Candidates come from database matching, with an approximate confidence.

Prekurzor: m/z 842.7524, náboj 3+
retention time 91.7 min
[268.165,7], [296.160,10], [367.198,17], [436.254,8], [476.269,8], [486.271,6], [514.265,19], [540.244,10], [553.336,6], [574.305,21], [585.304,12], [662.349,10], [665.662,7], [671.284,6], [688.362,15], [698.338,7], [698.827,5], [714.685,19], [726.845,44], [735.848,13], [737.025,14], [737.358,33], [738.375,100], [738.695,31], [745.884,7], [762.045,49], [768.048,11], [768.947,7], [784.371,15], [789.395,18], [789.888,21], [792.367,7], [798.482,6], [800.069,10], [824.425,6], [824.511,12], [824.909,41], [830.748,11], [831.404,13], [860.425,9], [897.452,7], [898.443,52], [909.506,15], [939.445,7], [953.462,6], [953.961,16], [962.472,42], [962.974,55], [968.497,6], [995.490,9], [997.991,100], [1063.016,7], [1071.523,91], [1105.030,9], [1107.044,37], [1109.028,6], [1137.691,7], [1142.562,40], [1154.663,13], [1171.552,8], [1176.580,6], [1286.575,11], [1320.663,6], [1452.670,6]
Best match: ELAAFAQFASDLDKTTRDQ[+0.9840]IER (high)
Theoretical neutral mass: 2525.2398 Da
Mass error: -1.8 ppm
Explained intensity: 57%
Bond coverage: 11 of 21
Fragment ions: 296.16: b(3)-H2O | 367.20: b(4)-H2O | 514.27: b(5)-H2O | 574.31: y(9)++ | 585.30: b(6)-H2O | 688.36: y(11)++ | 737.36: y(12)-NH3++ | 762.05: y(20)+++ | 789.40: y(13)++ | 824.91: y(14)++ | 860.43: b(8)-H2O | 898.44: y(15)++ | 953.46: y(16)-H2O++ | 953.96: y(16)-NH3++ | 962.47: y(16)++ | 962.97: y(16)++ M+1 | 997.99: y(17)++ | 1063.02: y(18)-NH3++ | 1071.52: y(18)++ | 1107.04: y(19)++ | 1142.56: y(20)++ | 1176.58: b(21)++

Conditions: Proteins were digested with trypsin. Instrument and fragmentation method: LTQ Orbitrap Velos, CID.